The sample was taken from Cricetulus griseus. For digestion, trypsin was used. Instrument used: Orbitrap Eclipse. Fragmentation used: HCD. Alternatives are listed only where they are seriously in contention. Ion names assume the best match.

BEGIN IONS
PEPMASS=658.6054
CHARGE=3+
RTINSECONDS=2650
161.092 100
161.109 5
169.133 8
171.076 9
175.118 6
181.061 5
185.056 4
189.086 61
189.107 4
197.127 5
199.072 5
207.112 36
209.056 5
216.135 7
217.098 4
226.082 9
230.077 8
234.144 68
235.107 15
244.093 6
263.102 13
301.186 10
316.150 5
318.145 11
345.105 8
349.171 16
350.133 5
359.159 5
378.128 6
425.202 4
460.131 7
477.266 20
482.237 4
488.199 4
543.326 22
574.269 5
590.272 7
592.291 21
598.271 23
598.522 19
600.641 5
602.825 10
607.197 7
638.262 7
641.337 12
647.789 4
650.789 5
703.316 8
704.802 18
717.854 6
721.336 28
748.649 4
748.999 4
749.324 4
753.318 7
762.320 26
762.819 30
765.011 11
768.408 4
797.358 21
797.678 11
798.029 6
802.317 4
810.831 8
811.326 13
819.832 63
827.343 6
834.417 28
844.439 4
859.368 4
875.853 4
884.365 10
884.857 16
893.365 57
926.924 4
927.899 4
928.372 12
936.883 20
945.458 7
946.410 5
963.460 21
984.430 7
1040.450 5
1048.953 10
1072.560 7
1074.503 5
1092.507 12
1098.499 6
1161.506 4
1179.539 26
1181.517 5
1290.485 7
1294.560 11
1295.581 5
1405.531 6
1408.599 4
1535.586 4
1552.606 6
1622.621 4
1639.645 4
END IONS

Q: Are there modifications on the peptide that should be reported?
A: No modifications to list.

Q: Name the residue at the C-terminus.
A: Lysine, symbol K.

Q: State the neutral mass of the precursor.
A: 1972.794 Da; that is (m/z − 1.00728) times 3.

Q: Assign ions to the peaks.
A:
m/z 161.092: a2
m/z 171.076: b2-H2O
m/z 189.086: b2
m/z 207.112: SF-CO internal
m/z 216.135: y2-H2O
m/z 217.098: SF-H2O internal
m/z 230.077: DN internal
m/z 234.144: y2
m/z 235.107: SF internal
m/z 263.102: FD internal
m/z 318.145: b3-H2O
m/z 345.105: DDN internal
m/z 349.171: y3
m/z 350.133: SFD internal
m/z 378.128: FDD internal
m/z 460.131: DDND internal
m/z 477.266: y4
m/z 482.237: y8²⁺
m/z 488.199: EDKD internal
m/z 590.272: y10²⁺
m/z 592.291: y5
m/z 647.789: y11²⁺
m/z 704.802: y12²⁺
m/z 721.336: y6
m/z 753.318: y13-H2O²⁺
m/z 762.320: y13²⁺
m/z 762.819: y13²⁺ 13C
m/z 810.831: y14-H2O²⁺
m/z 811.326: y14-NH3²⁺
m/z 819.832: y14²⁺
m/z 834.417: y7
m/z 884.365: y15-H2O²⁺
m/z 884.857: y15-NH3²⁺
m/z 893.365: y15²⁺
m/z 928.372: y16-NH3²⁺
m/z 936.883: y16²⁺
m/z 945.458: y8-H2O
m/z 963.460: y8
m/z 1092.507: y9
m/z 1179.539: y10
m/z 1294.560: y11
m/z 1408.599: y12

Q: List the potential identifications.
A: TSFDDNDSEELEDKDSK (secure)

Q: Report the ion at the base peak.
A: m/z 161.092 represents a2, namely the first 2 residues (TS), charge 1+, minus CO.

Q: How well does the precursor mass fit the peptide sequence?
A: That is an error of -3.9 ppm, since the calculated m/z is 658.6080.

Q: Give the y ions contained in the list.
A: y2, y3, y4, y5, y6, y7, y8, y9, y10, y11, y12, y13, y14, y15 and y16.